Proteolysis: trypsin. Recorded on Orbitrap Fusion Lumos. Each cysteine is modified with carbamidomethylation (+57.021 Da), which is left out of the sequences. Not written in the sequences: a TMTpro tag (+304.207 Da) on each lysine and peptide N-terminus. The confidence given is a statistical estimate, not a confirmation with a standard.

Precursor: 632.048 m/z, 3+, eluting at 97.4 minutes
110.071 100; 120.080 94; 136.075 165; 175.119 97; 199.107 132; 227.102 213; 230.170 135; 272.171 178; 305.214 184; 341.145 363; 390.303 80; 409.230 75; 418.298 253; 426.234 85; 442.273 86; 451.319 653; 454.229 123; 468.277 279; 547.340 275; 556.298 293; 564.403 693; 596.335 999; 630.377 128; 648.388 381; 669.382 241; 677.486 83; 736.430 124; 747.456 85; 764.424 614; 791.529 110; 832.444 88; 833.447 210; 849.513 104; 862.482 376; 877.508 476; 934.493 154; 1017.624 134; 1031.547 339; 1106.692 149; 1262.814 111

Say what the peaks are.
451.319 = y1, 564.403 = y2, 677.486 = y3, 791.529 = y4, 1017.624 = y6, 468.277 = b1, 596.335 = b2, 764.424 = b4, 877.508 = b5, 736.430 = a4, 849.513 = a5, 199.107 = int PE-CO, 227.102 = int PE, 341.145 = int PEN, 454.229 = int LPEN, 136.075 = immonium Y, 305.214 = whole tag

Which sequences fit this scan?
YQPALPENILK
P(correct): 99%

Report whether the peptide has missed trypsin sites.
Missed sites: 0.

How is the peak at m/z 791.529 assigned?
It is y4 at m/z 791.529: the last 4 residues (NILK), charge 1+.